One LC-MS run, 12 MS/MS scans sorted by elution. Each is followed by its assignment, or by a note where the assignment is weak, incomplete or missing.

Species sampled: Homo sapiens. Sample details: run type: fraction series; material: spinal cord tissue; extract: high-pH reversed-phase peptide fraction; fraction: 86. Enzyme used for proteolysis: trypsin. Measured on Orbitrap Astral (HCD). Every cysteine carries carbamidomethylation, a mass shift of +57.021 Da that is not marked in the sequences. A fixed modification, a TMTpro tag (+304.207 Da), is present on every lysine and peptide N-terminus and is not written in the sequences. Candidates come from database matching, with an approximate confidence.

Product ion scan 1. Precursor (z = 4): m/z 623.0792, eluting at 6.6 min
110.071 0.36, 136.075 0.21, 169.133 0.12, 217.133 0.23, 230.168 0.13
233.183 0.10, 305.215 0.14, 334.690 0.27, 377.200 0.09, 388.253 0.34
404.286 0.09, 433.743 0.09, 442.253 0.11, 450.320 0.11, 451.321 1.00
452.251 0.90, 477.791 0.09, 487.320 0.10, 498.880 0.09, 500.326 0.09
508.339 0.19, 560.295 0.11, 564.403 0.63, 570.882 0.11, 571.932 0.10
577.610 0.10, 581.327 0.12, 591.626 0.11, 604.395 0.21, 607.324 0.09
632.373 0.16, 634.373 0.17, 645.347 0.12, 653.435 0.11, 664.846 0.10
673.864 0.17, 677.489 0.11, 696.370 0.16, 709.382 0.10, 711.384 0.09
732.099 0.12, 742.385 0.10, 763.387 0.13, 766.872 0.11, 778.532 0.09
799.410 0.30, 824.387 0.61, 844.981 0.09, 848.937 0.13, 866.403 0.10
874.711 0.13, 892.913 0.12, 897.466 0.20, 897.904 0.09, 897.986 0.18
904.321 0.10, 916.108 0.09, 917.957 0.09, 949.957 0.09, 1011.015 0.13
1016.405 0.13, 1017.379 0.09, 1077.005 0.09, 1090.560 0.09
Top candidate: M[Oxidation]PFPVNHGASSEDTLLK, carrying a sodium ion in place of a proton (+21.982 Da) at an undetermined site (confidence 90%)
From protein: Ubiquitin carboxyl-terminal hydrolase isozyme L1 (UCHL1, P09936)
Organism: Homo sapiens
Peak assignments: y1 451.321 | b1 452.251 | y2 564.403 | imm. H 110.071 | y12(2+) 799.410 | y14(2+) 897.466 | y10(2+) 673.864 | b3 696.370 | b3-CH4SO 632.373 | cleaved tag 305.215 | y13(2+) 848.937 | y16-NH3(2+) 1011.015 | y9(2+) 645.347 | y3 677.489 | y11(2+) 742.385 | y10-H2O(2+) 664.846 | b14-H2O(2+) 897.904 | y4 778.532

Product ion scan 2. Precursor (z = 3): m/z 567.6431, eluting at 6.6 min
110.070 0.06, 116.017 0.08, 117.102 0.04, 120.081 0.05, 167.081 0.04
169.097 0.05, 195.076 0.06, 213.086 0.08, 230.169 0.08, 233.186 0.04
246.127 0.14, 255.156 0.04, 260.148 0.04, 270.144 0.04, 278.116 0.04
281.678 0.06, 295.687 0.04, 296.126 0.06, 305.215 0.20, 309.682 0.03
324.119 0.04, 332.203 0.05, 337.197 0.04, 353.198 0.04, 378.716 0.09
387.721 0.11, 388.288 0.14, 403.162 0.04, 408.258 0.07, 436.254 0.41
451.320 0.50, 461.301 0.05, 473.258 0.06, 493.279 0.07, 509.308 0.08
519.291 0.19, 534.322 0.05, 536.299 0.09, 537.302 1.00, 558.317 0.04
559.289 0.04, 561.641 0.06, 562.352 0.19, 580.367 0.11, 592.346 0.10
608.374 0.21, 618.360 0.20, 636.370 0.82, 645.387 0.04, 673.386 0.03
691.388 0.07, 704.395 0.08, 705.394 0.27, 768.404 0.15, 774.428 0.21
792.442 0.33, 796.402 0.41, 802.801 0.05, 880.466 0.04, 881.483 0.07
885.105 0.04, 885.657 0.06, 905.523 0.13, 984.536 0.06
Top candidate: MTVCLET[Dehydrated]EK (confidence 70%); MTVCLETE[Dehydrated]K (confidence 20%)
Localization is not certain.
From protein: Biliverdin reductase A (BLVRA, P53004)
Organism: Homo sapiens
Peak assignments for the leading candidate: b2 537.302 | b3 636.370 | y1 451.320 | b1 436.254 | b4 796.402 | y4 792.442 | y4-H2O 774.428 | a3 608.374 | b3-H2O 618.360 | cleaved tag 305.215 | b2-H2O 519.291 | y2-H2O 562.352 | a4 768.404 | y5 905.523 | y4-H2O(2+) 387.721 | y2 580.367 | int. ET[Dehydrated] 213.086 | a2 509.308 | a1 408.258 | prec-H2O(3+) 561.641 | y2-H2O(2+) 281.678 | int. ET[Dehydrated]-H2O 195.076 | y3(2+) 332.203 | int. CLE 403.162 | y3-H2O 645.387

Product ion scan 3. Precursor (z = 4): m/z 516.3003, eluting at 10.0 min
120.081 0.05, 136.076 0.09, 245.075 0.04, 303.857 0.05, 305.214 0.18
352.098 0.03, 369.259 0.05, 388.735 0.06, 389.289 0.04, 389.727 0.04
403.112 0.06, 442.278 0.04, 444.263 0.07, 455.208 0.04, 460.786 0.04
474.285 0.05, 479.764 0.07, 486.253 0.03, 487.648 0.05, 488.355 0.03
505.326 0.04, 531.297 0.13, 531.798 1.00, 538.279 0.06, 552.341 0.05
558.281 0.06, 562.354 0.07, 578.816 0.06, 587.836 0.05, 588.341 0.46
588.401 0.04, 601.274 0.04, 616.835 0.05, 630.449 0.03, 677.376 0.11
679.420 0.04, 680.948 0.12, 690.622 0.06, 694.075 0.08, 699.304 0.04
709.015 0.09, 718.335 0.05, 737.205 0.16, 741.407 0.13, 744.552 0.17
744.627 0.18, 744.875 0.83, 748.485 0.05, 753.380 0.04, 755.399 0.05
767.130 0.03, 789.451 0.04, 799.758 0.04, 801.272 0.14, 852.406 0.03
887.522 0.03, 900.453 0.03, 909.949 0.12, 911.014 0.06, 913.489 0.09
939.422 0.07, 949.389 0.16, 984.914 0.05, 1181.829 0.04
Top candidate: RFPLEDIPLDE[Dehydrated]K (confidence 25%); RFPLEDIPLD[Dehydrated]EK (confidence 15%)
Localization is not certain.
Peak assignments for the leading candidate: b6(2+) 531.798 | b7(2+) 588.341 | cleaved tag 305.214 | y3 677.376 | y5(2+) 444.263 | y2 562.354 | b5(2+) 474.285 | imm. F 120.081 | y5 887.522

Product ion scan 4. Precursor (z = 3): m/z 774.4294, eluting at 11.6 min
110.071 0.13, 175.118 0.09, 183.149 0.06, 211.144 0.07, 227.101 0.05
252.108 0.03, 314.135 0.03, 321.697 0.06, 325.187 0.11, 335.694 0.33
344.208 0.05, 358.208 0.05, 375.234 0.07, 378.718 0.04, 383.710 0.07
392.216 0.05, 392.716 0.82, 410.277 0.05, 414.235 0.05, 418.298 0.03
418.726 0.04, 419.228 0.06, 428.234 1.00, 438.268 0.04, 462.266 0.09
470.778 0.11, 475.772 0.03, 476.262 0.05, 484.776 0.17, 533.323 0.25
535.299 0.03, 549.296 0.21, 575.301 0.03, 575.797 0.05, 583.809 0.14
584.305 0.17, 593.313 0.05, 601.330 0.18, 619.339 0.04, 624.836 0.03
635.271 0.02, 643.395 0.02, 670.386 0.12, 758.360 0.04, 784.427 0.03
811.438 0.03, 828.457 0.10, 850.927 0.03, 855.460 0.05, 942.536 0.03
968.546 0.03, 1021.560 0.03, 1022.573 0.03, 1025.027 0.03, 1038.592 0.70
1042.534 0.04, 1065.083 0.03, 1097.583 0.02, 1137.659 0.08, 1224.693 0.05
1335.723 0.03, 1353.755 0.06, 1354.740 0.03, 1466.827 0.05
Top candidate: LDHNALESVPLNLPESLR (confidence 99%)
Monoisotopic mass: 2320.2711 Da
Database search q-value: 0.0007
From protein: Mimecan (OGN, P20774)
Organism: Homo sapiens
Termini: one end was not made by the enzyme
Order not shown by the fragments: P10-L11, N12-L13, P14-E15, S16-L17
Peak assignments: b5(2+) 428.234 | b4(2+) 392.716 | y9 1038.592 | b3(2+) 335.694 | b2 533.323 | b7(2+) 549.296 | y5 601.330 | b6(2+) 484.776 | y5-NH3 584.305 | b8-H2O(2+) 583.809 | imm. H 110.071 | b3 670.386 | int. PLN 325.187 | y7 828.457 | y8-H2O(2+) 462.266 | y1 175.118 | y10 1137.659 | b4-H2O(2+) 383.710 | y3 375.234 | int. PL 211.144 | int. PL-CO 183.149 | b5-H2O(2+) 419.228 | int. PE 227.101 | y13 1466.827 | y3-NH3 358.208 | b6-NH3(2+) 476.262 | y11 1224.693 | b5 855.460 | int. PLNL 438.268 | b6 968.546 | int. HN 252.108 | b17-H2O(2+) 1065.083 | y12-H2O 1335.723 | y7-NH3 811.438 | b1 418.298 | b6-H2O(2+) 475.772 | int. PES 314.135 | y9-NH3 1021.560 | b4 784.427 | b7 1097.583

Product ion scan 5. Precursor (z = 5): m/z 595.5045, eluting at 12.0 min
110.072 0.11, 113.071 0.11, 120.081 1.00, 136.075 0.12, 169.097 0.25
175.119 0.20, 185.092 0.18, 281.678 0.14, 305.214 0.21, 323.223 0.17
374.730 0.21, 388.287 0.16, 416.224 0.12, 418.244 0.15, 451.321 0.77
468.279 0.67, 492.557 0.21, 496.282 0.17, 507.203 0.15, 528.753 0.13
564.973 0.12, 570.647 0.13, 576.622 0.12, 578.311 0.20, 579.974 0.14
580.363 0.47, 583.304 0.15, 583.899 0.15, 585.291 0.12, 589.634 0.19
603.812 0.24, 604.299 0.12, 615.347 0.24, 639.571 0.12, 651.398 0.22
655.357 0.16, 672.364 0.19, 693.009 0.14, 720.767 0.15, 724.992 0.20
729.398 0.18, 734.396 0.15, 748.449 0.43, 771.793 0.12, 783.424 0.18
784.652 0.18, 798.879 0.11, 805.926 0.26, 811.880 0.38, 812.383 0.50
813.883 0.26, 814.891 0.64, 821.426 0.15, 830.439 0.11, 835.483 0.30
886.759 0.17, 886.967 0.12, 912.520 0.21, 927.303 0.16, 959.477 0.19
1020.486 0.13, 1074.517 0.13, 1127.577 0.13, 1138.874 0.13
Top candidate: YFGGTEDRLSCFAQ[Deamidated]TVSPAEK isolated at M+1 (confidence 85%)
Monoisotopic mass: 2971.4883 Da
From protein: Fascin (FSCN1, Q16658)
Organism: Homo sapiens
Order not shown by the fragments: R8-V16
Peak assignments: imm. F 120.081 | y1 451.321 | b1 468.279 | y2 580.363 | y4 748.449 | y5 835.483 | b2 615.347 | y3 651.398 | cleaved tag 305.214 | y4(2+) 374.730 | b6 959.477 | b3 672.364 | b4 729.398 | y5(2+) 418.244 | y2-H2O(2+) 281.678 | b7 1074.517 | imm. Y 136.075 | b5 830.439

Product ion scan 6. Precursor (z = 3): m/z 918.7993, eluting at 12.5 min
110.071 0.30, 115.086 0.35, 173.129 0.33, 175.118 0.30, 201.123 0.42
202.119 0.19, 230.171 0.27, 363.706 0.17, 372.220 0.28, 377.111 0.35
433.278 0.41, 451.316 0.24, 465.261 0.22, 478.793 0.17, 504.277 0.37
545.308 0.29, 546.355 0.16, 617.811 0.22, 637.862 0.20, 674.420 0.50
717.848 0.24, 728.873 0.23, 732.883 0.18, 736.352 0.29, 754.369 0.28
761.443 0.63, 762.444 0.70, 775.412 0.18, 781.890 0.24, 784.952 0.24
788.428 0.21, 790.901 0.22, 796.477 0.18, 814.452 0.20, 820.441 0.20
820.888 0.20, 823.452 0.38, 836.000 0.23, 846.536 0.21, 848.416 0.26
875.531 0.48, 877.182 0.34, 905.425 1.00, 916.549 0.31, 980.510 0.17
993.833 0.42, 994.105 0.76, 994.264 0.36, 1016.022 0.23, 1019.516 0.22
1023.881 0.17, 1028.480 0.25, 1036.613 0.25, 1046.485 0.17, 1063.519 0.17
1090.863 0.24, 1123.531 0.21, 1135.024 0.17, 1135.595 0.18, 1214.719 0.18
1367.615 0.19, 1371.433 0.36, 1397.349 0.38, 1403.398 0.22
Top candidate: QLQSLTCDLESLR[Deamidated]GTNESLER (confidence 50%)
Peak assignments: y8 905.425 | b4 761.443 | b3 674.420 | b1 433.278 | y4 504.277 | int. TCD 377.111 | y1 175.118 | y7 848.416 | b7 1135.595 | b2 546.355

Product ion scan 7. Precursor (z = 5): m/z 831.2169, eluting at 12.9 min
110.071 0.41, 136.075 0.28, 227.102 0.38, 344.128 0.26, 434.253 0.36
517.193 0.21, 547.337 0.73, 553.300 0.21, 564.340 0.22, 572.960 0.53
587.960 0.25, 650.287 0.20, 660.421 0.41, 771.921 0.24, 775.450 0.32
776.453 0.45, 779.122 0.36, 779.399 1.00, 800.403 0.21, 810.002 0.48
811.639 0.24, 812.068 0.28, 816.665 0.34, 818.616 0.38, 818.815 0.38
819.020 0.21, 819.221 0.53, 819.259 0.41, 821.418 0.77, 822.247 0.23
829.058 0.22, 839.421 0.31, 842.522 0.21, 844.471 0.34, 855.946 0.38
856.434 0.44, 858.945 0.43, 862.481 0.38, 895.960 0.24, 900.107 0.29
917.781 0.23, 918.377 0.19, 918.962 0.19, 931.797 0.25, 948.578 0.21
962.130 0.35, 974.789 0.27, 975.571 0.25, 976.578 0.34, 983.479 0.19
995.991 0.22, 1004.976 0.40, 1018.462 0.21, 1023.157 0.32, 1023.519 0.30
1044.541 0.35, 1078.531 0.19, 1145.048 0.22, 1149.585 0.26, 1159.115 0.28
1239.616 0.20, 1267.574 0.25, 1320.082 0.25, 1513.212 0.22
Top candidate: ELLDSLPM[Oxidation]DAYTHGCILHPELTVDSMIPAYATTR isolated at M+1 (confidence 25%); ELLDSLPMDAYTHGCILHPELTVDSM[Oxidation]IPAYATTR isolated at M+1 (confidence 10%); ELLDSLPMDAYTHGCILHP[Oxidation]ELTVDSMIPAYATTR isolated at M+1 (confidence 10%); ELLDSLP[Oxidation]MDAYTHGCILHPELTVDSMIPAYATTR isolated at M+1 (confidence 10%)
Localization is not certain.
Peak assignments for the leading candidate: y7 779.399 | b2 547.337 | b4 M+1 776.453 | b3 660.421 | imm. H 110.071 | b5 862.481 | b1 434.253 | b5-H2O 844.471 | b6 M+1 976.578 | b4 775.450 | y9 1023.519 | imm. Y 136.075 | b6 975.571

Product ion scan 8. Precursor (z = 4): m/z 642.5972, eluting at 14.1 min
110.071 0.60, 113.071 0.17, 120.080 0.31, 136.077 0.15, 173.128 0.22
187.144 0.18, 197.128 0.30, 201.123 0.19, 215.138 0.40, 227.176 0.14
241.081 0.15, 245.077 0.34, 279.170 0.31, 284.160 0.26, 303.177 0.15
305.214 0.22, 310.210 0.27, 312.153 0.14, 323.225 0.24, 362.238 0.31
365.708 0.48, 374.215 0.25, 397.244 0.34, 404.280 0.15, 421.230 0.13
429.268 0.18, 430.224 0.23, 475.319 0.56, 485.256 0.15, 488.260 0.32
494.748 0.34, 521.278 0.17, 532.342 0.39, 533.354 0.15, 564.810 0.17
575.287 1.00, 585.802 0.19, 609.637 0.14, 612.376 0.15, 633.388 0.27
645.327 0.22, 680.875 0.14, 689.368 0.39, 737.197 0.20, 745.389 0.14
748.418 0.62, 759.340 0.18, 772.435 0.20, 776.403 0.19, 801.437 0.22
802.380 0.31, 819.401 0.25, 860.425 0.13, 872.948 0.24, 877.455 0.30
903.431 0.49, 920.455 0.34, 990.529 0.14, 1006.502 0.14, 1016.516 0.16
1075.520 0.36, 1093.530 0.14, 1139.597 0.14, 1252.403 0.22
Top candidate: GLGTDEESILTLLTSRSN[Deamidated]AQR isolated at M+1 (confidence 90%)
Monoisotopic mass: 2565.3571 Da
From protein: Annexin A5 (ANXA5, P08758)
Organism: Homo sapiens
Order not shown by the fragments: L10-L13, S15-N18, Q20-R21
Peak assignments: b5 748.418 | b2 475.319 | y8-NH3 903.431 | b3 532.342 | b8-H2O 1075.520 | y8 920.455 | y7-NH3 802.380 | b1 362.238 | b6 877.455 | b4 633.388 | y3 374.215 | y7 819.401 | y17(3+) 645.327 | cleaved tag 305.214 | y14-NH3(2+) 772.435 | int. TLLT 429.268 | y10-H2O(2+) 564.810 | y9-NH3 1016.516 | y2 303.177 | b8 1093.530 | b7 1006.502 | y12(2+) 680.875

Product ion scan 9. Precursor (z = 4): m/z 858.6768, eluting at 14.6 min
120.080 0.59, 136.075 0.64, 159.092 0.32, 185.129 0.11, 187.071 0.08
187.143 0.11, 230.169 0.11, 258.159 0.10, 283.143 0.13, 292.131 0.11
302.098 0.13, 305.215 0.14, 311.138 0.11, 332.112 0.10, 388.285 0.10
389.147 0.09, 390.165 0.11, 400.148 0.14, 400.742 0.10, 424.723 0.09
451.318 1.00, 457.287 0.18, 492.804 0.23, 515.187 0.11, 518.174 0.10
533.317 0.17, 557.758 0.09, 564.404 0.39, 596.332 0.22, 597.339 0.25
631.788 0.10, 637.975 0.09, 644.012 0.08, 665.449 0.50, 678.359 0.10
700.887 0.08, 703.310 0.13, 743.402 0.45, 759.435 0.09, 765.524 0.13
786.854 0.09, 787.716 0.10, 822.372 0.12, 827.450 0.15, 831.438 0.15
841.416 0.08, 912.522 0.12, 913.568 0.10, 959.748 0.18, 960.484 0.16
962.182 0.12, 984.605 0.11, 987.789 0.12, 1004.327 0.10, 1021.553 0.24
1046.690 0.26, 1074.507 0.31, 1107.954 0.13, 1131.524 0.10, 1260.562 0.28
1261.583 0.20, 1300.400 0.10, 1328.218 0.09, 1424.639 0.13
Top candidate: GYAFSEDGEYFAYGLSASGSDWVTIK isolated at M+3 (confidence 90%)
Monoisotopic mass: 3427.6745 Da
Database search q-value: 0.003
From protein: Prolyl endopeptidase (PREP, P48147)
Organism: Homo sapiens
Order not shown by the fragments: G1-A3, S5-D7, Y10-S20, D21-V23
Peak assignments: y1 451.318 | imm. Y 136.075 | imm. F 120.080 | y3 665.449 | b4 743.402 | y2 564.404 | imm. W 159.092 | b7 1074.507 | b9 1260.562 | b3 M+1 597.339 | b3 596.332 | y6(2+) 533.317 | cleaved tag 305.215 | int. EDG 302.098 | int. YF-CO 283.143 | int. YF 311.138 | b8 1131.524 | int. SDW 389.147 | int. GE 187.071

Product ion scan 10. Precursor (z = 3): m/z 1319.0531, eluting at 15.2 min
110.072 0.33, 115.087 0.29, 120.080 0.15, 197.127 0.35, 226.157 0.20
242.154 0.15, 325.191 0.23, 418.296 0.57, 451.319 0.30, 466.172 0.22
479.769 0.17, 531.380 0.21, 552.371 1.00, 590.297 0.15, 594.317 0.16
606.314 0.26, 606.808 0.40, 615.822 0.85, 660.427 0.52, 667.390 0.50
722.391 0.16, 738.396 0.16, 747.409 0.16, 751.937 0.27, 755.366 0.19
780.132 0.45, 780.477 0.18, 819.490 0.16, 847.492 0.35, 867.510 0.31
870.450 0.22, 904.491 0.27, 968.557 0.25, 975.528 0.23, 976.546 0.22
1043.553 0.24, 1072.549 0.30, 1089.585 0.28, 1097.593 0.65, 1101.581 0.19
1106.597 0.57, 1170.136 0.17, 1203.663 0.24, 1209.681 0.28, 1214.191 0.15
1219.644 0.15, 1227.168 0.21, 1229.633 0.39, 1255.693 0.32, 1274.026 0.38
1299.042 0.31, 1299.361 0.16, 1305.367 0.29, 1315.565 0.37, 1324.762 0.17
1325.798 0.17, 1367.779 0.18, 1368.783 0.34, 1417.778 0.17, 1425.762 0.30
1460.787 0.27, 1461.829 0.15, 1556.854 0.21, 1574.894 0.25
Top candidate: LLEGEEN[Deamidated]RITIPVQTFSNLQIRETSLDTK isolated at M+1 (confidence 85%)
Monoisotopic mass: 3953.1607 Da
From protein: Glial fibrillary acidic protein (GFAP, P14136)
Organism: Homo sapiens
Order not shown by the fragments: G4-E6, N7-T10, I11-R22
Peak assignments: y2 552.371 | y7 1097.593 | b1 418.296 | b3 660.427 | y3 667.390 | b8-NH3 1229.633 | y5 867.510 | b7-H2O 1072.549 | y1 451.319 | b10 1460.787 | y6 968.557 | b6 975.528 | y3-H2O(2+) 325.191 | b2 531.380 | b11-NH3 1556.854 | y4 780.477 | b10-NH3(2+) 722.391 | imm. F 120.080

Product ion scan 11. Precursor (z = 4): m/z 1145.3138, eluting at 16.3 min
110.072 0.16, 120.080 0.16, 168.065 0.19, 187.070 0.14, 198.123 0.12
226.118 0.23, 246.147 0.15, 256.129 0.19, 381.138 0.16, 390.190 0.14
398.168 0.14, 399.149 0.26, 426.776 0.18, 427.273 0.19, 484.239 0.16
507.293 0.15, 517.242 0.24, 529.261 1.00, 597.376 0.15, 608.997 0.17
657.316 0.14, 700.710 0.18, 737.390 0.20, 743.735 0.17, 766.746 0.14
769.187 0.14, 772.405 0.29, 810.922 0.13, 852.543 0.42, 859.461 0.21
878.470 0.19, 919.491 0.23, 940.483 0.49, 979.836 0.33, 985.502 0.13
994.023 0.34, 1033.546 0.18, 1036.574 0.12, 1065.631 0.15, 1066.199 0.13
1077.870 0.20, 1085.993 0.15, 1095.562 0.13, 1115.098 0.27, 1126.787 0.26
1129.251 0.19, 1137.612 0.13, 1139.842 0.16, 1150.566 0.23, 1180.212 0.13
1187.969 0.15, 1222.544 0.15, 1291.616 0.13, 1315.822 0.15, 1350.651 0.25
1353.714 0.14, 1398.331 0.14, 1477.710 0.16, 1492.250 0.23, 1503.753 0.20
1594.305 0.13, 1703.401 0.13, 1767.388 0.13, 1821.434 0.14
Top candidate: KDPDERPTFEYIQSFLEDYFTATEPQYQPGENL isolated at M+2 (confidence 85%)
Monoisotopic mass: 4575.2255 Da
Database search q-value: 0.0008
From protein: Tyrosine-protein kinase Yes (YES1, P07947)
Organism: Homo sapiens
Order not shown by the fragments: K1-D2, P3-Y11, Q13-S14, F15-D18, Y19-Y27, P29-E31, N32-L33
Peak assignments: y5 529.261 | b18(3+) 940.483 | b2 852.543 | b11(2+) 994.023 | b14(3+) 772.405 | int. PQYQ 517.242 | b2(2+) M+1 427.273 | b12(3+) 700.710 | b2(2+) 426.776 | imm. F 120.080 | y2 246.147 | int. PGEN 398.168 | y6 657.316 | b11-NH3(2+) 985.502

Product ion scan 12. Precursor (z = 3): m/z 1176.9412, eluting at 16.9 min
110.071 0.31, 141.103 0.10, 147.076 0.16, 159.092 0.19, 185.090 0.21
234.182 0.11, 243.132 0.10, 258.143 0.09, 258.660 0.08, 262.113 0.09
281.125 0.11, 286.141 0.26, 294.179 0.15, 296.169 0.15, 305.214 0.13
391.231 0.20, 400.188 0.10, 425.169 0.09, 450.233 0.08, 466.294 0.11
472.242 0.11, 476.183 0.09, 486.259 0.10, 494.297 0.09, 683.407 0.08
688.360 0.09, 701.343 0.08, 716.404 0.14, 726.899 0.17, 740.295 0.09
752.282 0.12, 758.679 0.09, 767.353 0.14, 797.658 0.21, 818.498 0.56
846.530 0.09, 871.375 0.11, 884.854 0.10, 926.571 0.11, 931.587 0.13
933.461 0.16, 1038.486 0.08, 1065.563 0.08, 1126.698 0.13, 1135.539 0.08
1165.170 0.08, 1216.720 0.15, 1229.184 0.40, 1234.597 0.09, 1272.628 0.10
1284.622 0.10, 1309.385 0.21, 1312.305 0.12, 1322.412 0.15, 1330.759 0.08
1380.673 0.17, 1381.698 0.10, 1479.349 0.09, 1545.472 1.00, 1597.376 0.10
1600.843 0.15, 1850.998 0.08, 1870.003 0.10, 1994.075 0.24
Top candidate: EALSIIGDINTTTVSTPMPPPVDDSWLQVQ (confidence 60%)
Peak assignments: b5 818.498 | imm. W 159.092 | y12 1380.673 | y1 147.076 | b9 1216.720 | b6 931.587 | cleaved tag 305.214 | b10 1330.759